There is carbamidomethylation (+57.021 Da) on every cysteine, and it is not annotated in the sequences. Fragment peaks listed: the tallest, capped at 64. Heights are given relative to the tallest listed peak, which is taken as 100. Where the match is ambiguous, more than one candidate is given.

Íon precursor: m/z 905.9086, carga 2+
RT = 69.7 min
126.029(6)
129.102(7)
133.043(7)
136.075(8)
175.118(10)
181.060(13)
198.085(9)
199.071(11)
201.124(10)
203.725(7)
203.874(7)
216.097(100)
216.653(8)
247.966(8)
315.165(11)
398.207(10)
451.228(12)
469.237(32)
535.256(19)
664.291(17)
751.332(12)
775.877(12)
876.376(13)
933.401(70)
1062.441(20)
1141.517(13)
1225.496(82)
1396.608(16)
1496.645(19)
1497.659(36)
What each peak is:
* 535.26 = y4
* 664.29 = y5 +E
* 876.38 = y7 +PD
* 933.40 = y8 +G
* 1062.44 = y9 +E
* 1225.50 = y10 +Y
* 1496.65 = y13 +TAV
* 216.10 = b2 +SQ
* 315.17 = b3 +V
* 129.10 = y1-18
* 198.09 = b2-18
* 199.07 = b2-17
* 398.21 = b4-18
* 469.24 = b5-18
* 201.12 = internal-VT
* 133.04 = imm(C(cam))
* 136.08 = imm(Y)
Leading candidate: SQVTAVYEGPDECDIK (confidence 0.99)
Mods: only the fixed ones | Elemental formula: C76H119N19O30S | Error: -3.6 ppm | Intensity explained: 74% | Cleavages seen: 8 of 15 | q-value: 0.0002 | Protein match: AKAP1 (MEDL_43658, A0A8S3TAB0) | Residues: 609-624 | Species: Mytilus edulis | Neutral mass: 1809.803 Da | Residues the ladder does not order: S1-Q2, T4-V6, P10-D11, C13-K16

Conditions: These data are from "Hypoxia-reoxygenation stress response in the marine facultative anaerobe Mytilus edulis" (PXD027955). Taxon: Mytilus edulis. The sample: material: digestive gland mitochondria; extract: phosphoprotein enrichment; treatment: normoxic control. The protein sample was treated with trypsin for digestion. Data acquired on Q Exactive.